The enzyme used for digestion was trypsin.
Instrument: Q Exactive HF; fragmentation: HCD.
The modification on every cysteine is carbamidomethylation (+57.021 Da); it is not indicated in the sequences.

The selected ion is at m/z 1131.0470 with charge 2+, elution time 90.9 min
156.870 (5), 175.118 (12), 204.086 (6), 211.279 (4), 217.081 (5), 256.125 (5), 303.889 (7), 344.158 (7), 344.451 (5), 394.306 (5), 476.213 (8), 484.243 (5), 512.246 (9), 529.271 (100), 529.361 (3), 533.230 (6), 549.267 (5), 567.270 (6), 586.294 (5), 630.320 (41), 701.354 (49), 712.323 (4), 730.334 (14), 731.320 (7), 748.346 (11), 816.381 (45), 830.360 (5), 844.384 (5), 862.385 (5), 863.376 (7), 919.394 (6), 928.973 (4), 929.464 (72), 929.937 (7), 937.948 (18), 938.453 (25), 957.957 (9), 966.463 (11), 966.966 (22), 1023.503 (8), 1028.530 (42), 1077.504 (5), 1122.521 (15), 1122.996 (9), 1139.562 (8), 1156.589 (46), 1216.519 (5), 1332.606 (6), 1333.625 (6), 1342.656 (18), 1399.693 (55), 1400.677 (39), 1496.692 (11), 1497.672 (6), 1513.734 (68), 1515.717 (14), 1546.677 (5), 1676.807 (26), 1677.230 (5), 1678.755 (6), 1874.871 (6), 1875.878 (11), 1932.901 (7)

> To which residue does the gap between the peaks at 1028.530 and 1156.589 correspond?
The gap amounts to 128.059; the matching residue is glutamine (Q) at residue mass 128.059.

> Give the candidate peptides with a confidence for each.
1. TDLGPTYNGWQVLDATPQER 99%

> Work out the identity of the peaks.
m/z 175.118: y(1)+
m/z 217.081: b(2)+
m/z 476.213: int PTYN
m/z 484.243: b(5)+
m/z 512.246: y(4)-NH3+
m/z 529.271: y(4)+
m/z 533.230: int PTYNG
m/z 567.270: b(6)-H2O+
m/z 630.320: y(5)+
m/z 701.354: y(6)+
m/z 730.334: b(7)-H2O+
m/z 748.346: b(7)+
m/z 816.381: y(7)+
m/z 844.384: b(8)-H2O+
m/z 862.385: b(8)+
m/z 929.464: y(8)+
m/z 937.948: y(16)++
m/z 938.453: y(16)++ M+1
m/z 957.957: y(17)-NH3++
m/z 966.463: y(17)++
m/z 966.966: y(17)++ M+1
m/z 1028.530: y(9)+
m/z 1122.521: precursor-NH3++
m/z 1139.562: y(10)-NH3+
m/z 1156.589: y(10)+
m/z 1216.519: b(11)-NH3+
m/z 1332.606: b(12)+
m/z 1342.656: y(11)+
m/z 1399.693: y(12)+
m/z 1496.692: y(13)-NH3+
m/z 1513.734: y(13)+
m/z 1676.807: y(14)+

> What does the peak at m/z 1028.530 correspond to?
It is y(9)+ at m/z 1028.530: the last 9 residues (VLDATPQER), charge 1+.